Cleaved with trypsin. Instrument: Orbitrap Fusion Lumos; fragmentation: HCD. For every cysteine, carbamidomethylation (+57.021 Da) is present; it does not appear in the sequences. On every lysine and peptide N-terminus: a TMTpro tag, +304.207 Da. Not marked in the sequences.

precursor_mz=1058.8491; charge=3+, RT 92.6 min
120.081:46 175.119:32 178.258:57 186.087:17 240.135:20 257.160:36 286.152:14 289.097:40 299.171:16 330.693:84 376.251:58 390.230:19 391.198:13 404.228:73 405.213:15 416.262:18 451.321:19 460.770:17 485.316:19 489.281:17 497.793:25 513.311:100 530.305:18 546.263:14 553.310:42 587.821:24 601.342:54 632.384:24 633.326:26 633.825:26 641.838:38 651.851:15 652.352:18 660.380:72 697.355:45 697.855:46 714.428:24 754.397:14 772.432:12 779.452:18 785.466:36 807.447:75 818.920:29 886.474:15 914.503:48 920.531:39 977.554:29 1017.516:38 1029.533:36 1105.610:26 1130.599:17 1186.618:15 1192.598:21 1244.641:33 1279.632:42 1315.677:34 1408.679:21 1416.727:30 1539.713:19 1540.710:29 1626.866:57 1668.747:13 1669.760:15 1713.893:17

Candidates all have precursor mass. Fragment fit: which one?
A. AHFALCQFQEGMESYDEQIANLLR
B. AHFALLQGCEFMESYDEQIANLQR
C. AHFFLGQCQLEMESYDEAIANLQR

AHFFLGQCQLEMESYDEAIANLQR, labeled C.

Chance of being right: 99%
Annotation:
513.31: b2
330.69: b3++
807.45: b4
404.23: b4++
660.38: b3
376.25: b1
601.34: y5
914.50: y8
120.08: imm. F
697.86: b9++ 13C
697.36: b9++
553.31: b7++
1279.63: y11
289.10: internal-QC
920.53: b5
257.16: b2++
1029.53: y9
785.47: y7
175.12: y1
977.55: b6
1540.71: y13 13C
1105.61: b7
633.83: b8++ 13C
633.33: b8++
632.38: a3
714.43: y6
1408.68: y12
1192.60: y10
1539.71: y13
485.32: a2
530.31: y4
779.45: a4
416.26: y3
489.28: b6++
186.09: internal-GQ
460.77: b5++
299.17: internal-LGQ
1669.76: y14 13C
286.15: y2-NH3
1668.75: y14